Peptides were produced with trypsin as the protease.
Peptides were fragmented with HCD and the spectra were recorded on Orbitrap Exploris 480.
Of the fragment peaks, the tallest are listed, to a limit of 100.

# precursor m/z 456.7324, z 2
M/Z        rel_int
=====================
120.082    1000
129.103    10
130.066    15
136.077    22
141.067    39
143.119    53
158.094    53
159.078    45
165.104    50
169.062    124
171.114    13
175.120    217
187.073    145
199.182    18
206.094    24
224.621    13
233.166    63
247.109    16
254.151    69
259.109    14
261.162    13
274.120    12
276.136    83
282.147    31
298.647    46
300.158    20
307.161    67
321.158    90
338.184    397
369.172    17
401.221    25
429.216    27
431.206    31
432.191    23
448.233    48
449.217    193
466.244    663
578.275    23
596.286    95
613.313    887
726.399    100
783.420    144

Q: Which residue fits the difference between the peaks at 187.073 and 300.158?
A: The gap equals 113.085 and corresponds to leucine or isoleucine (L/I), which has a residue mass of 113.084.

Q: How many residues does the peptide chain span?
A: 7 amino acid residues.

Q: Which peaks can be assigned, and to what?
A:
175.120 → y1 +R
338.184 → y2 +Y
466.244 → y3 +Q
613.313 → y4 +F
307.161 → y4^2
726.399 → y5 +L
783.420 → y6 +G
187.073 → b2 +EG
300.158 → b3 +L
158.094 → y1-17
321.158 → y2-17
448.233 → y3-18
449.217 → y3-17
596.286 → y4-17
298.647 → y4-17^2
169.062 → b2-18
282.147 → b3-18
429.216 → b4-18
159.078 → a2
143.119 → int GL-28
171.114 → int GL
233.166 → int LF-28
261.162 → int LF
276.136 → int FQ
120.082 → F immonium
136.077 → Y immonium

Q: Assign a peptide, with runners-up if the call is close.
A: EGLFQYR
Est. probability: 0.99